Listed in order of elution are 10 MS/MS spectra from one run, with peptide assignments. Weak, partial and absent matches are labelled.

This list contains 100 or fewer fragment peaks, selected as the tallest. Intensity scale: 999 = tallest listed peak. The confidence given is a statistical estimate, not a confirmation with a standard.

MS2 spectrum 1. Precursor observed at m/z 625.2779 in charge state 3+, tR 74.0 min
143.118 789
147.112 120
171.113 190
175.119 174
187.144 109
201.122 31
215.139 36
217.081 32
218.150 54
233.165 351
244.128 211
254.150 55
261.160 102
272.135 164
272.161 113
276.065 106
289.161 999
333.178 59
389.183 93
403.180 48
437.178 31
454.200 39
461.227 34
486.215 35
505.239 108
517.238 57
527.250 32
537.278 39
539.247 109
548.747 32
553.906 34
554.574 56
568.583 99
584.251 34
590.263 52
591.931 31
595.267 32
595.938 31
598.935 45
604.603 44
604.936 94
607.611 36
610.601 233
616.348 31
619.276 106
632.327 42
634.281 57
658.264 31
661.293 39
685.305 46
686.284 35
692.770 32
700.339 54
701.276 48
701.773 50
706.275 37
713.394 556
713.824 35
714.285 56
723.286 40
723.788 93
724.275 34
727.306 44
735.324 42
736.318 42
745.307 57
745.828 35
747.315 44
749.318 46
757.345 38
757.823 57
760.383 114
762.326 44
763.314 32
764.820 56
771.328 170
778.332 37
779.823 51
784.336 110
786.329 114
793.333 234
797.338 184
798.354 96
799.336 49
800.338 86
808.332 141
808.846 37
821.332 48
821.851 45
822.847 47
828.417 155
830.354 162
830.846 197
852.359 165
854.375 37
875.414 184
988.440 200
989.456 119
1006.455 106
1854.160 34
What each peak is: 175.119 y1 +R, 289.161 y2 +N, 505.239 y4 +TD, 634.281 y5 +E, 797.338 y6 +Y, 701.773 y11²⁺, 745.307 y12²⁺ +S, 852.359 y14²⁺ +TI, 171.113 b2 +GI, 272.161 b3 +T, 539.247 b10²⁺, 685.305 b12²⁺ +YE, 793.333 b14²⁺ +TD, 272.135 y2-NH3, 692.770 y11-H2O²⁺, 254.150 b3-H2O, 784.336 b14-H2O²⁺, 143.118 a2, 619.276 precursor-H2O³⁺
Call: GITISTTHVEYETDNR, carrying a calcium ion in place of two protons (+37.947 Da) at an undetermined site (90%)
Neutral mass: 1872.812 Da

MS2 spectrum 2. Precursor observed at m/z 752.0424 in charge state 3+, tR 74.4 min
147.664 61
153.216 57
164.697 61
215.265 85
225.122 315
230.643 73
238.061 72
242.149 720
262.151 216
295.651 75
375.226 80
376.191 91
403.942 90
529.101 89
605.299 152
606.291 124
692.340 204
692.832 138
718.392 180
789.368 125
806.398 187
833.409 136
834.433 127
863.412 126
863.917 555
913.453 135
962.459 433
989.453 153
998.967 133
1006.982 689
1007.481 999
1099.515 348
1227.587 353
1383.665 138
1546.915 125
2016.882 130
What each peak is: 262.151 y2 +SR, 376.191 y3 +N, 605.299 y6 +SAA, 718.392 y7 +I, 833.409 y8 +N[+0.9840], 962.459 y9 +E, 1099.515 y10 +H, 1227.587 y11 +Q, 1383.665 y13 +GV, 692.340 y13²⁺, 863.412 y16²⁺ +DNL, 1006.982 y19²⁺ +STV, 242.149 b2 +LQ, 225.122 b2-NH3, 1007.481 y19²⁺ M+1
Call: LQSTVDNLGVQHEN[+0.9840]ISAANSR (98%)
Calculated mass: 2253.0986 Da; Precursor mass error: +3.0 ppm; Intensity explained: 66%; Bond coverage: 11 of 20; Neutral mass: 2253.105 Da

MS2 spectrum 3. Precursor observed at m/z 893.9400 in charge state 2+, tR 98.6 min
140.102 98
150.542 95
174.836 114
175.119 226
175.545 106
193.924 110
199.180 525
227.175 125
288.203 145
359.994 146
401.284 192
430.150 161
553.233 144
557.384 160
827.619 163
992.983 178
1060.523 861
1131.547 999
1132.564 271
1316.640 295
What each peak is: 175.119 y1 +R, 288.203 y2 +L, 401.284 y3 +L, 557.384 y5 +GV, 1060.523 y9, 1131.547 y10 +A, 1316.640 y12 +GQ, 227.175 b2 +LL, 199.180 a2
Call: LLDEGQAGD[+57.0215]NC[+57.0215]GVLLR (70%)
Neutral mass: 1785.865 Da

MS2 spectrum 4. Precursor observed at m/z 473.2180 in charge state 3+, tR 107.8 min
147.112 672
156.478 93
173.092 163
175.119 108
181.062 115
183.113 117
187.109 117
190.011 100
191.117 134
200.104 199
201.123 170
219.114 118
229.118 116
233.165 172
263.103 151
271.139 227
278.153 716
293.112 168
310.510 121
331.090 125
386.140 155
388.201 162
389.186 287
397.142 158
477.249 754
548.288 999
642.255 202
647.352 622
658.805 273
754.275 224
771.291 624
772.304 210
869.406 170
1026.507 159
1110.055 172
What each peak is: 147.112 y1 +K, 278.153 y2 +M, 477.249 y4 +AQ, 548.288 y5 +A, 647.352 y6 +V, 869.406 y8 +AE[+21.9819], 658.805 y12²⁺, 771.291 b7, 388.201 y3-H2O, 389.186 y3-NH3, 754.275 b7-NH3, 191.117 internal-FA-CO, 200.104 internal-AQ, 219.114 internal-FA, 263.103 internal-DF, 271.139 internal-AAQ
Call: TNDFAAEVAAQMK + a sodium ion in place of a proton (+21.982 Da) (site open) (90%)
Neutral mass: 1416.632 Da

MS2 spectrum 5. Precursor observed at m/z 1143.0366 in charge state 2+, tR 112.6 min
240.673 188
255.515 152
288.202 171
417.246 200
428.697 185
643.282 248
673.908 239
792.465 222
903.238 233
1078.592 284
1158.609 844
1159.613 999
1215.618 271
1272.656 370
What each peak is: 288.202 y2 +IR, 417.246 y3 +E, 792.465 y6 +LYV, 1158.609 y10, 1215.618 y11 +G, 1272.656 y12 +G, 1159.613 y10 M+1
Call: VATEGEGGYM[+15.9949]GGPPGDLYVEIR as its M+2 isotope (90%)
Calculated mass: 2282.0525 Da; Intensity explained: 67%; Bond coverage: 6 of 21; Neutral mass: 2284.059 Da (M+2 peak)

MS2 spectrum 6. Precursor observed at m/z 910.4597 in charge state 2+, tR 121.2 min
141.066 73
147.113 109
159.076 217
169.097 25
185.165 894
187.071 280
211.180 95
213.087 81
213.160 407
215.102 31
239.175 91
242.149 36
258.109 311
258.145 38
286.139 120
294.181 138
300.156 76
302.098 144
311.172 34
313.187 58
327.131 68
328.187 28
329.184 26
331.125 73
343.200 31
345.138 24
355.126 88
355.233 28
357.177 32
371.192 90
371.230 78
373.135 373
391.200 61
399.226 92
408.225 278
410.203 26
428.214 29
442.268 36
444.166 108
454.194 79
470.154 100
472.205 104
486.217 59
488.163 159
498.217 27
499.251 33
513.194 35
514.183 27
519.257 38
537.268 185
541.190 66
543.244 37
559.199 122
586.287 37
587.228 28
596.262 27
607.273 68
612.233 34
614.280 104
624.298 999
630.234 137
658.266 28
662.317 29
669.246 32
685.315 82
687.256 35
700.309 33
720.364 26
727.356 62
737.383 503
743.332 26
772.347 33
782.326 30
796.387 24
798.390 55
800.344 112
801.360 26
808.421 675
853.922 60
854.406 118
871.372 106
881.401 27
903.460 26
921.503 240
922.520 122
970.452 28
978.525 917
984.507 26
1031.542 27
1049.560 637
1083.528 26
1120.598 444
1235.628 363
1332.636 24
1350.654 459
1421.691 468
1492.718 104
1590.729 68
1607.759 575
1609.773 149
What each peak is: 147.113 y1 +K, 294.181 y2 +F, 408.225 y3 +N, 537.268 y4 +E, 624.298 y5 +S, 737.383 y6 +I, 808.421 y7 +A, 921.503 y8 +L, 978.525 y9 +G, 1049.560 y10 +A, 1120.598 y11 +A, 1235.628 y12 +D, 1350.654 y13 +D, 1421.691 y14 +A, 1492.718 y15 +A, 1607.759 y16 +N[+0.9840], 853.922 y17²⁺ +V, 213.160 b2 +IV, 328.187 b3 +N[+0.9840], 399.226 b4 +A, 700.309 b7 +ADD, 1083.528 b12, 391.200 y3-NH3, 519.257 y4-H2O, 607.273 y5-NH3, 1332.636 y13-H2O, 1590.729 y16-NH3, 881.401 b10-H2O, 185.165 a2, 371.230 a4, 159.076 internal-N[+0.9840]A-CO, 187.071 internal-N[+0.9840]A, 215.102 internal-VN[+0.9840], 242.149 internal-AGL, 258.109 internal-N[+0.9840]AA, 286.139 internal-VN[+0.9840]A, 302.098 internal-ADD, 313.187 internal-AAGL, 331.125 internal-SEN, 355.233 internal-GLAI, 357.177 internal-VN[+0.9840]AA, 373.135 internal-N[+0.9840]AAD
Call: IVN[+0.9840]AADDAAGLAISENFK (99%)
Calculated mass: 1818.9000 Da; Precursor mass error: +2.7 ppm; Intensity explained: 76%; Bond coverage: 17 of 17; Neutral mass: 1818.905 Da

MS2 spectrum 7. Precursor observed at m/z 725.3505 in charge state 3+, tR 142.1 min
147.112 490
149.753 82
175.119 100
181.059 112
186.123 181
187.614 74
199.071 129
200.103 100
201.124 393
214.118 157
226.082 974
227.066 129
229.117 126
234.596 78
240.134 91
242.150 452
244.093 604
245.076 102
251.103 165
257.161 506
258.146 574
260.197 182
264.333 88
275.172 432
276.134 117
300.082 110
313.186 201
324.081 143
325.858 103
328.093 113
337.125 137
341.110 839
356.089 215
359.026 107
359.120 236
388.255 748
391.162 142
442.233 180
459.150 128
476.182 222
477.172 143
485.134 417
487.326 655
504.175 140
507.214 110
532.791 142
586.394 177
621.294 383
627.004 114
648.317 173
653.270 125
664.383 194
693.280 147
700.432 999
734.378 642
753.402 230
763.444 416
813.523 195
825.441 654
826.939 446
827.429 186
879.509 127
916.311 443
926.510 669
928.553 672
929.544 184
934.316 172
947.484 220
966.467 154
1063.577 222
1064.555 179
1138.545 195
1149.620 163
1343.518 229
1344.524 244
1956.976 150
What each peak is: 147.112 y1 +K, 275.172 y2 +Q, 388.255 y3 +L, 487.326 y4 +V, 586.394 y5 +V, 700.432 y6 +N, 813.523 y7 +I, 928.553 y8 +D, 753.402 y13²⁺, 826.939 y14²⁺ +F, 244.093 b2 +EN, 359.120 b3 +D, 934.316 b7, 257.161 y2-H2O, 258.146 y2-NH3, 226.082 b2-H2O, 227.066 b2-NH3, 341.110 b3-H2O, 504.175 b4-H2O, 916.311 b7-H2O, 1343.518 b11-H2O, 1344.524 b11-NH3, 186.123 internal-NV-CO, 200.103 internal-AQ, 201.124 internal-DI-CO, 214.118 internal-NV, 229.117 internal-DI, 242.150 internal-LQ, 276.134 internal-FQ, 313.186 internal-LAQ, 442.233 internal-DINV
Call: ENDYFQDLAQDINVVLQK and a sodium ion in place of a proton (+21.982 Da), position not fixed by the fragments (90%)
Neutral mass: 2173.030 Da

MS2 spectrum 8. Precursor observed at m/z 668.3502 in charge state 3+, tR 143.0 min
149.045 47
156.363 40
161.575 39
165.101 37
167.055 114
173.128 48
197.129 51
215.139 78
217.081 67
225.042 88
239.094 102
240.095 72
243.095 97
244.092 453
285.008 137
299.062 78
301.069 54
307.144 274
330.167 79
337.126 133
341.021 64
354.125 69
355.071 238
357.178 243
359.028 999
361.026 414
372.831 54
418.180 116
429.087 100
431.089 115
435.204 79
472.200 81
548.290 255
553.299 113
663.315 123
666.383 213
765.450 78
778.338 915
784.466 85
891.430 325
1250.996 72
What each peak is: 307.144 y2 +C[+57.0215]K, 435.204 y3 +Q, 548.290 y4 +I, 663.315 y5 +D, 778.338 y6 +N[+0.9840], 891.430 y7 +I, 244.092 b2 +DQ, 357.178 b3 +L, 418.180 y3-NH3, 553.299 b5-H2O, 666.383 b6-H2O, 765.450 b7-H2O, 197.129 internal-LT-H2O, 215.139 internal-LT, 217.081 internal-SE, 330.167 internal-LSE
Call: DQLLTLVLSEIN[+0.9840]DIQC[+57.0215]K (90%)
Calculated mass: 2002.0293 Da; Precursor mass error: -0.2 ppm; Intensity explained: 51%; Bond coverage: 8 of 16; Neutral mass: 2002.029 Da

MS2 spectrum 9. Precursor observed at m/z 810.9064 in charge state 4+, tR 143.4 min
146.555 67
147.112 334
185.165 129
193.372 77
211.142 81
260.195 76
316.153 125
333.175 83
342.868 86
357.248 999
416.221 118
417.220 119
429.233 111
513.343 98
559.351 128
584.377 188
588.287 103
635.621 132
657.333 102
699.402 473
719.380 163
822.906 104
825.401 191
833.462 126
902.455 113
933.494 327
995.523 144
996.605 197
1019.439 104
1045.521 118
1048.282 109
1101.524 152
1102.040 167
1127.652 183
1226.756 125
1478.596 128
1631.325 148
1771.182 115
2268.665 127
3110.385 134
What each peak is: 147.112 y1 +K, 260.195 y2 +L, 357.248 y3 +P, 513.343 y5 +GV, 584.377 y6 +A, 699.402 y7 +D, 996.605 y10 +ALL, 1127.652 y11 +M, 429.233 b4, 185.165 a2, 211.142 internal-PL
Call: IVSEVLESN[+0.9840]GSSSM[+15.9949]GTVC[+57.0215]SGIMALLDAGVPLK as its M+2 isotope (75%); else IVSEVLESNGSSSM[+15.9949]GTVC[+57.0215]SGIMALLDAGVPLK as its M+3 isotope (10%)
Neutral mass: 3239.596 Da (M+2 peak)

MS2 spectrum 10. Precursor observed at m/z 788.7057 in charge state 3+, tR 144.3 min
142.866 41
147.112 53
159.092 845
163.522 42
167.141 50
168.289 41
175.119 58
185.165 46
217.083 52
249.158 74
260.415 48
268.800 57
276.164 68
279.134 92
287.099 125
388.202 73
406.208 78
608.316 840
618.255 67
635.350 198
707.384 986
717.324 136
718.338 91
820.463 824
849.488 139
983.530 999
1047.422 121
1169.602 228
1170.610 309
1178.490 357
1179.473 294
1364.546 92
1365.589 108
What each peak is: 175.119 y1 +R, 276.164 y2 +T, 608.316 y5 +NAF, 707.384 y6 +V, 820.463 y7 +L, 983.530 y8 +Y, 1169.602 y9 +W, 287.099 b4, 618.255 b7 +PSF, 717.324 b8 +V, 1047.422 b11 +SEN, 406.208 y3-NH3, 217.083 internal-SE, 159.092 W immonium, 1170.610 y9 M+1
Call: GGGDPSFVSENM[+15.9949]WYLVNAFTR as its M+1 isotope (85%)
Calculated mass: 2362.0688 Da; Intensity explained: 75%; Bond coverage: 11 of 20; Neutral mass: 2363.095 Da (M+1 peak)

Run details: Cleavage enzyme: trypsin. Fragmented by HCD.